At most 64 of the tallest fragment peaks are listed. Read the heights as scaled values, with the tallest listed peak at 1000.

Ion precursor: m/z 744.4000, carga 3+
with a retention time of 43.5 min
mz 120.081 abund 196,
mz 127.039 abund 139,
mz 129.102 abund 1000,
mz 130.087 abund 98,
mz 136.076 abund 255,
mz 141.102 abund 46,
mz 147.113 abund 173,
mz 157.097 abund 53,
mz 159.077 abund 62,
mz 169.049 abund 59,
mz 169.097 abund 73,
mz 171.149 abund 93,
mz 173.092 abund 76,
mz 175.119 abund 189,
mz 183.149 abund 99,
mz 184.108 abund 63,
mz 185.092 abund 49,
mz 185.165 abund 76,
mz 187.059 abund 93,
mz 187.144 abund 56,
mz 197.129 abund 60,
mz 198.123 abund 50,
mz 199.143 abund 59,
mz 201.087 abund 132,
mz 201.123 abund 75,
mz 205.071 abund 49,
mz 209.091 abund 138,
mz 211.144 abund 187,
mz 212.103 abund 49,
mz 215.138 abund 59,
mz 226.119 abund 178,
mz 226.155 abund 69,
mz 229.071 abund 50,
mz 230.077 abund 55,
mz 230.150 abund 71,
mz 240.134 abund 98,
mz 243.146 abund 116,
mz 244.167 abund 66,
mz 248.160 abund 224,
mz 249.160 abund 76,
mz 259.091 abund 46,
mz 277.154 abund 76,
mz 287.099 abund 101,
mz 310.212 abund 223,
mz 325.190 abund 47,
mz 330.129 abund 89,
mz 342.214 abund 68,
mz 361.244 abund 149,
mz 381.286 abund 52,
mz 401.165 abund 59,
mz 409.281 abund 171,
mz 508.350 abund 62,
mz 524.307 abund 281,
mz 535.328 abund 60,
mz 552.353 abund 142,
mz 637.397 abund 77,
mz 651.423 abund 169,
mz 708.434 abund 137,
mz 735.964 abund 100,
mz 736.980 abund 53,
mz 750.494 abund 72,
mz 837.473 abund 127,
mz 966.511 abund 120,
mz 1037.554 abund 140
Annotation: 147.113 -> y1 +K, 248.160 -> y2 +T, 361.244 -> y3 +L, 524.307 -> y4 +Y, 637.397 -> y5 +I, 708.434 -> y6 +A, 837.473 -> y7 +E, 966.511 -> y8 +E, 1037.554 -> y9 +A, 243.146 -> b2 +NK, 552.353 -> b5 +PLV, 651.423 -> b6 +V, 750.494 -> b7 +V, 129.102 -> y1-H2O, 130.087 -> y1-NH3, 230.150 -> y2-H2O, 226.119 -> b2-NH3, 535.328 -> b5-NH3, 230.077 -> internal-GGD, 287.099 -> internal-GGGD, 310.212 -> internal-PLV, 330.129 -> internal-AEE, 401.165 -> internal-AAEE, 409.281 -> internal-PLVV, 508.350 -> internal-PLVVV, 136.076 -> Y immonium
Peptide call: NKPLVVVGGGDSAAEEAIYLTK
P(correct): 99%
Calculated monoisotopic mass: 2230.1845 Da
Intensity explained: 59%
Backbone bonds with an ion: 13 of 21
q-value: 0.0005

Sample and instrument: Digested with trypsin. Instrument: Q Exactive (fragmentation by HCD).